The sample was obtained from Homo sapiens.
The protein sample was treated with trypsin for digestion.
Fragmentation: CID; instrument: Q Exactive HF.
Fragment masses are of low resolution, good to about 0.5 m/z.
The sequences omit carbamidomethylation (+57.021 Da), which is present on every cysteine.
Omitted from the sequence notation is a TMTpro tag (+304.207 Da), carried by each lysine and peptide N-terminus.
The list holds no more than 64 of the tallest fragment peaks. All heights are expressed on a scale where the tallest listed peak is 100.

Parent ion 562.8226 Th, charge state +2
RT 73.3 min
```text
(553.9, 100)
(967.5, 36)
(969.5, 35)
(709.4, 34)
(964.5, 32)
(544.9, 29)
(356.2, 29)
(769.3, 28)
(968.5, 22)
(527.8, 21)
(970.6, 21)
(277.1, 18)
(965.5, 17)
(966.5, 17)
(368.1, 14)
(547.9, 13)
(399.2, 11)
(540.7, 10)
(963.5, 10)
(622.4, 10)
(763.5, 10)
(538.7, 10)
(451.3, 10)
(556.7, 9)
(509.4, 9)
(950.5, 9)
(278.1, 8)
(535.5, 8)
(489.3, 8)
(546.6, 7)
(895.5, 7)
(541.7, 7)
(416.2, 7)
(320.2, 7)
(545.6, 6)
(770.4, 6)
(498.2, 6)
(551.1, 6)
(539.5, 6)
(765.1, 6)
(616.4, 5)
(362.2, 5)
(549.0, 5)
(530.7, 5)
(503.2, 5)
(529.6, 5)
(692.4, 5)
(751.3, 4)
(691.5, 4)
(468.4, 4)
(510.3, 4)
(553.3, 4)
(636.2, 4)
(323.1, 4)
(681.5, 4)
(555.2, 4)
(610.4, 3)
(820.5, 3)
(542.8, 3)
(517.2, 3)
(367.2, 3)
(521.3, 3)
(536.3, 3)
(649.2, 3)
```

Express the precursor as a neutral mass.
Using (m/z − 1.00728) × 2, the mass is 1123.631 Da.

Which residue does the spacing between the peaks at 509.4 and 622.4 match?
Gap of 113.0 observed, consistent with residue mass 113.1 for leucine or isoleucine (L/I).

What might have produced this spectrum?
GFLSPGSR, fairly confident

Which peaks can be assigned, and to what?
362.2 = b1 | 399.2 = y4-17 | 416.2 = y4 | 503.2 = y5 | 509.4 = b2 | 510.3 = b2 13C | 553.9 = precursor-18(2+) | 616.4 = y6 | 622.4 = b3 | 691.5 = b4-18 | 709.4 = b4 | 763.5 = y7 | 950.5 = b7

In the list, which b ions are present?
b1, b2, b3, b4 and b7.

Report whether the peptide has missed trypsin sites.
None present.

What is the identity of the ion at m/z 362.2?
m/z 362.2, ion b1, the first residue (G), charge 1+.